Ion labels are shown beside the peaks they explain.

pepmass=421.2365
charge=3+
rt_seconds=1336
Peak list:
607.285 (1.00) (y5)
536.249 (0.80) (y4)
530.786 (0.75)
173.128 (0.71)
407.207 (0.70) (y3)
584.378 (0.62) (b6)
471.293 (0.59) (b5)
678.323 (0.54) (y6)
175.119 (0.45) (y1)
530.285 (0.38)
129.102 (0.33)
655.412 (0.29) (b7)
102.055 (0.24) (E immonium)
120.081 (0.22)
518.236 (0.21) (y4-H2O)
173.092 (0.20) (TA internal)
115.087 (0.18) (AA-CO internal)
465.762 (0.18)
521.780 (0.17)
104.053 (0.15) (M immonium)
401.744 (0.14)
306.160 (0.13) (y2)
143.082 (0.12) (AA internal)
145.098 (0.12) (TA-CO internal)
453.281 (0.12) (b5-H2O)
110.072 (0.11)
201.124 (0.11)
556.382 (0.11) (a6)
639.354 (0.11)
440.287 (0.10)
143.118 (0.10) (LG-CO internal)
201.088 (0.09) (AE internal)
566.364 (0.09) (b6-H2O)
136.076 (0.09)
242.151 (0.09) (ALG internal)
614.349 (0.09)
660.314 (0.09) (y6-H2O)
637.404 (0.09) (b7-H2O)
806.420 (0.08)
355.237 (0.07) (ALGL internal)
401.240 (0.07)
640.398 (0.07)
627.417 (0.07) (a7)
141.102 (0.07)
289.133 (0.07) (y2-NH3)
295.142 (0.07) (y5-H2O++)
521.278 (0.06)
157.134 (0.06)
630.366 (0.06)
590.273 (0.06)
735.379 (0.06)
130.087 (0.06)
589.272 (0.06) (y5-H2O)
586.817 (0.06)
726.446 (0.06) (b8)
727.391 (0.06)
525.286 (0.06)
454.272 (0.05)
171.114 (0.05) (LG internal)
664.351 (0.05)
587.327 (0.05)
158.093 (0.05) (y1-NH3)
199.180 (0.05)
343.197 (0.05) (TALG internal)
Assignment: KTALGLAAETMR [99%]
Cleavages seen: 7 of 11
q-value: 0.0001
Species: Akkermansia muciniphila
Observed mass: 1260.688 Da
Residues the ladder does not order: K1-G5

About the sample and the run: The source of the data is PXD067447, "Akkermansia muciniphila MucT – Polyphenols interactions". The sample comes from Akkermansia muciniphila ATCC BAA-835. Experimental condition: strain: MucT (ATCC BAA-835); material: cells; medium: basal medium; treatment: vehicle control; time: 12 h. Digestion protease: trypsin. MS/MS on Orbitrap Exploris 480, fragmentation by HCD.